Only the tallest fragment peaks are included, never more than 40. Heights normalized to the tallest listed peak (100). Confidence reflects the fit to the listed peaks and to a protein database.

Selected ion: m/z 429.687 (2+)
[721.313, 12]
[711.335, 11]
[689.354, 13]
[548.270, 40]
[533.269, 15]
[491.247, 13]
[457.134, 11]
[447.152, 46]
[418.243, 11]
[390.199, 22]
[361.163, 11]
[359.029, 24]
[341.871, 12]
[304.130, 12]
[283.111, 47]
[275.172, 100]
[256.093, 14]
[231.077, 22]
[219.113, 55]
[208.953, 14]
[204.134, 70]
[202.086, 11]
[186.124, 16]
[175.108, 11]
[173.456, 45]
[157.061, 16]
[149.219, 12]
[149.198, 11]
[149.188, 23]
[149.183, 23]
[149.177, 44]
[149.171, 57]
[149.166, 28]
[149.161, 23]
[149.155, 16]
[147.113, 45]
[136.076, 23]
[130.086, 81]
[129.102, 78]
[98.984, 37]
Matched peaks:
ion	m/z
y1 +K	147.113
y2 +G	204.134
y3 +A	275.172
y4 +D	390.199
y5 +T	491.247
y6 +G	548.270
y7 +Y	711.335
y1-H2O	129.102
y1-NH3	130.086
y2-H2O	186.124
b3-CH4SO	304.130
a2	283.111
imm. Y	136.076
What it could be:
  M(+15.99)YGTDAGK - confident
Backbone bonds with an ion: 7 of 7; From protein: Autotransporter domain-containing protein (HMPREF0397_1624, D5REI9); Taxon: Fusobacterium nucleatum; Precursor neutral mass: 857.359 Da; Residues the ladder does not order: none

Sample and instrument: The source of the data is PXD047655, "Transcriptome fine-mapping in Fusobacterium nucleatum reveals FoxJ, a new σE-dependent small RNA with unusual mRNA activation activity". Sample source (organism): Fusobacterium nucleatum subsp. nucleatum ATCC 23726. Conditions of this sample: strain: ATCC 23726; material: cells; genome: NZ_CP028109.1. The digestion used trypsin. Fragmentation: HCD; instrument: Orbitrap Fusion.